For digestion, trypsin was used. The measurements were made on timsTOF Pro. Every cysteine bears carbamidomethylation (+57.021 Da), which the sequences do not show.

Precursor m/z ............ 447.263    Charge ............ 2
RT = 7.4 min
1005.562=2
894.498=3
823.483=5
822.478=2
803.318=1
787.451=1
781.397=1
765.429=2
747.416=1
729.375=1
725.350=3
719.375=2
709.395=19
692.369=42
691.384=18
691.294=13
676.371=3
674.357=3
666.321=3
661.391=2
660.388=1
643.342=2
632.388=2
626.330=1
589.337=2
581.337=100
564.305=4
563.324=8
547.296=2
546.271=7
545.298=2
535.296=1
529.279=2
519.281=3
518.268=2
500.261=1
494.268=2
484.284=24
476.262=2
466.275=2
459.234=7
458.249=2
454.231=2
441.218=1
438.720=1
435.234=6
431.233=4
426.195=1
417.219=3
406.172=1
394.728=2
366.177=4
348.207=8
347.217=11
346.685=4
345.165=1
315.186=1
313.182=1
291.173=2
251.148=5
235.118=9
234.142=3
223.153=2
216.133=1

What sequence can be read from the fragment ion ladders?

A neutral mass of 892.511 Da follows from the precursor at m/z 447.263 with charge 2+.

The y series goes from the C-terminus, and its starting value is water plus a proton (19.018):
y2 234.142: +215.124 = perhaps K + S (order unknown)
y4 484.284: +250.142 = perhaps H + L/I (order unknown)
y5 581.337: +97.053 = P
y6 709.395: +128.058 = Q
y7 822.478: +113.083 = L/I
Intact peptide (MH+) less the final y ion: 71.04 = A

b series, reading in from the N-terminus, initial value a proton (1.007):
b? 313.182: +312.175 = an unassigned stretch
b? 547.296: +234.114 = perhaps A + Y, or F + S, or H + P (order unknown)
b? 660.388: +113.092 = L/I
b? 747.416: +87.028 = S
Step from the final b ion to the whole peptide (MH+ - H2O): 128.09 = K

Joining the ladders at b 547.296 and y 484.284: 137.05 = H

The peptide comes out as ALQPHISK, calculated mass 892.513 Da. The masses do not tell L from I, so that choice is not read from the ladders.

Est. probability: 99%
Assignments:
ion	m/z
y5	581.337
y6-NH3	692.369
y4	484.284
y6	709.395
y6-H2O	691.384
PH internal	235.118
y5-H2O	563.324
PHIS internal	435.234
HI internal	251.148
y5-NH3	564.305
y6-NH3²⁺	346.685
y2	234.142
y5²⁺	291.173
b5	547.296
y7	822.478
HI-CO internal	223.153
y4-H2O	466.275
b5-H2O	529.279
a6	632.388
b6-NH3	643.342
LQPH internal	476.262
b3	313.182
y2-H2O	216.133
b7	747.416
b6	660.388